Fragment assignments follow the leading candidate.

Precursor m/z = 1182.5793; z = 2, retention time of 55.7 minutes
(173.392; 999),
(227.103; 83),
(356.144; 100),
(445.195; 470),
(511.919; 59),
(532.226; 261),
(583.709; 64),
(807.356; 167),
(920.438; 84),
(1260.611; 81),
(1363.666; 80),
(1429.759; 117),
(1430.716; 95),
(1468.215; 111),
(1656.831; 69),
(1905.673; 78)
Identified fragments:
* 445.195 = y(4)
* 532.226 = y(5) +S
* 807.356 = y(8) +FGA
* 920.438 = y(9) +L
* 356.144 = PEE internal
First choice: TLNAFLGGLWQDGALFGASPEEA (60%) or something else (40%)
Observed mass: 2363.144 Da

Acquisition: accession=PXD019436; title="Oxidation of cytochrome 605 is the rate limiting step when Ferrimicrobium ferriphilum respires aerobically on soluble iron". The sample material stems from Ferrimicrobium acidiphilum DSM 19497. The sample: run type: fraction series; strain: DSM 19497; material: cells; fraction: basic reverse phase fraction 05. The protease used was trypsin. Data were collected with HCD fragmentation on Orbitrap Fusion.